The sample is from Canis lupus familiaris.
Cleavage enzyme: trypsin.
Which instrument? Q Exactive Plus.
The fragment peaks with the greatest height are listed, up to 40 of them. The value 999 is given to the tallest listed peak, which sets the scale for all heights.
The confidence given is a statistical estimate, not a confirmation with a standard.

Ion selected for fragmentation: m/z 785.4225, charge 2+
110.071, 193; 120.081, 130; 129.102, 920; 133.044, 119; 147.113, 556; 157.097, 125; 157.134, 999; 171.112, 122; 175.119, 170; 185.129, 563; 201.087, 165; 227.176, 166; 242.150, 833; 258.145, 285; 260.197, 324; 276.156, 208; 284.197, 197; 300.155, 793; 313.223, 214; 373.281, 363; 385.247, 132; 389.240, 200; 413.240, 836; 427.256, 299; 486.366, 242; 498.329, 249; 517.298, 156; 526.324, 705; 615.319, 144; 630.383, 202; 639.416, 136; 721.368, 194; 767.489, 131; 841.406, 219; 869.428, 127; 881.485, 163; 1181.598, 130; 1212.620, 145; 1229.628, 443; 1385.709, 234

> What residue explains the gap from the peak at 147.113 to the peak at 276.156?
A residue mass of 129.043, that of glutamate (E), matches the observed gap of 129.043.

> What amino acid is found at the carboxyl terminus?
Lysine (K).

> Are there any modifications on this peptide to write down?
No, nothing to report.

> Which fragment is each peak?
| m/z | ion |
|---|---|
| 157.134 | a2 |
| 129.102 | y1-H2O |
| 242.150 | b3 |
| 185.129 | b2 |
| 147.113 | y1 |
| 1229.628 | y10 |
| 258.145 | y2-H2O |
| 1385.709 | y12 |
| 276.156 | y2 |
| 630.383 | y5 |
| 389.240 | y3 |
| 110.071 | immonium H |
| 881.485 | y7 |
| 517.298 | y4 |
| 615.319 | y10++ |
| 120.081 | immonium F |
| 1181.598 | b11 |
| 157.097 | int GV |
| 171.112 | int IG |

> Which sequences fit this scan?
1. AIGVSNFNHLQIEK (very high)

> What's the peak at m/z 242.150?
m/z: 242.150 | Ion: b3 | Description: the first 3 residues (AIG), charge 1+

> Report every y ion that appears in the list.
y1, y2, y3, y4, y5, y7, y10 and y12.

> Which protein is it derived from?
Aldo-keto reductase family 1 member B1 (A0A8C0QGG0), residues 156 to 169; the same sequence is also encoded elsewhere (other genes: 4).

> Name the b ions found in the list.
b2, b3 and b11.